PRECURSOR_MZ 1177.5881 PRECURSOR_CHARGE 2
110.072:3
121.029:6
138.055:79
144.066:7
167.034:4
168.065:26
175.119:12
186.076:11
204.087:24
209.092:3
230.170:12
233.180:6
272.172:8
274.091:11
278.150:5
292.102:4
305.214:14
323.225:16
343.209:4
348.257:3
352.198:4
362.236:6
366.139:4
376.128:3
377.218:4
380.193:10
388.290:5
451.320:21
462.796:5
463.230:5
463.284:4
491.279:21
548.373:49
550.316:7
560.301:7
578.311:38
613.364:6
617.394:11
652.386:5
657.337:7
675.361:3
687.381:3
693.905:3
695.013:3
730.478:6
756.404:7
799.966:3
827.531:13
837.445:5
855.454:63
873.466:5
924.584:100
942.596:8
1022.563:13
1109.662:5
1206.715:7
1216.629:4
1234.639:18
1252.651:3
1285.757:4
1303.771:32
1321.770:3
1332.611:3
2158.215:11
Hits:
1. [+304.2071]-GESPPT[+79.9663]PPGQPPIS[+79.9663]PK[+304.2071], probability 0.99
Precursor error: -0.0 ppm | Intensity explained: 57% | Cleavages seen: 7 of 15 | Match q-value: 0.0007 | Protein match: Phosphatidylinositol 3,4,5-trisphosphate 5-phosphatase 1 (INPP5D, Q92835) | Residues: 958-973 | Taxon: Homo sapiens | Precursor neutral mass: 2353.162 Da | Order taken from the database: P5-Q10, P11-S14
Peak assignments:
110.072:3 ?
121.029:6 ?
138.055:79 ?
144.066:7 ?
167.034:4 ?
168.065:26 ?
175.119:12 ?
186.076:11 ?
204.087:24 ?
209.092:3 ?
230.170:12 ?
233.180:6 ?
272.172:8 ?
274.091:11 ?
278.150:5 ?
292.102:4 ?
305.214:14 tag ion
323.225:16 ?
343.209:4 ?
348.257:3 ?
352.198:4 ?
362.236:6 b1
366.139:4 ?
376.128:3 internal PPT[+79.9663]
377.218:4 ?
380.193:10 internal PPGQ
388.290:5 ?
451.320:21 y1
462.796:5 ?
463.230:5 ?
463.284:4 a2
491.279:21 b2
548.373:49 y2
550.316:7 a3
560.301:7 b3-H2O
578.311:38 b3
613.364:6 ?
617.394:11 y3-H3PO4
652.386:5 y10-H3PO4 2+
657.337:7 ?
675.361:3 b4
687.381:3 ?
693.905:3 ?
695.013:3 ?
730.478:6 y4-H3PO4
756.404:7 ?
799.966:3 ?
827.531:13 y5-H3PO4
837.445:5 ?
855.454:63 b6-H3PO4
873.466:5 ?
924.584:100 y6-H3PO4
942.596:8 ?
1022.563:13 y6
1109.662:5 y8-H3PO4
1206.715:7 y9-H3PO4
1216.629:4 ?
1234.639:18 b10-H3PO4
1252.651:3 ?
1285.757:4 ?
1303.771:32 y10-H3PO4
1321.770:3 ?
1332.611:3 b10
2158.215:11 ?

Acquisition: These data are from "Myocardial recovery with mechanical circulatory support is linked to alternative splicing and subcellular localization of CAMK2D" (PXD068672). Derived from Homo sapiens. Conditions of this sample: material: left ventricular myocardium. The peptides come from proteins digested with trypsin. Instrument | Q Exactive HF-X. These are deconvoluted peaks, so an ion of higher charge, the precursor included, can appear at its 1+ m/z.